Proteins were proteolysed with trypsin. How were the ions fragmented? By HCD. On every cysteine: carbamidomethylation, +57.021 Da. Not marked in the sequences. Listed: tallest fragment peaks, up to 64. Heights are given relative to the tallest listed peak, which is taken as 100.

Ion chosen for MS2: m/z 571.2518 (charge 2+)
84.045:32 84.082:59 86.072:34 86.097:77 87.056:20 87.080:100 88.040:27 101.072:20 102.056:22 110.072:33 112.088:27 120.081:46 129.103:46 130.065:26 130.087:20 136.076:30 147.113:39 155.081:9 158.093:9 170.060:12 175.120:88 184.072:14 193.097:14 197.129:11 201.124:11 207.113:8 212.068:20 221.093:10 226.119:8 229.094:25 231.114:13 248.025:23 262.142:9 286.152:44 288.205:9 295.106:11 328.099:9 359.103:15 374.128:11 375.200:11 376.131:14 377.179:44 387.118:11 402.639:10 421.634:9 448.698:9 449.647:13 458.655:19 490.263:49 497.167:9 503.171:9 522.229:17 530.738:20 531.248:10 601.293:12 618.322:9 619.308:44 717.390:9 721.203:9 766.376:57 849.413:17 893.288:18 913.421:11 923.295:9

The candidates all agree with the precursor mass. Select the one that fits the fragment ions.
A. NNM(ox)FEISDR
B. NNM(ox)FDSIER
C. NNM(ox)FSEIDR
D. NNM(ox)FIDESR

Selected: A, NNM(ox)FEISDR. The b and y ion matches total 8 for A, 6 for B, 6 for C and 6 for D.

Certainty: 99%
Fragment matches:
84.045  imm(E-H2O)
86.097  imm(L/I)
87.056  a(1)
88.040  imm(D)
102.056  imm(E)
112.088  imm(R-NH3)
120.081  imm(F)
158.093  y(1)-NH3
175.120  y(1)
212.068  b(2)-NH3
229.094  b(2)
359.103  b(3)-NH3
376.131  b(3)
377.179  y(3)
448.698  y(7)-NH3++
490.263  y(4)
601.293  y(5)-H2O
619.308  y(5)
766.376  y(6)
849.413  y(7)-CH4SO
913.421  y(7)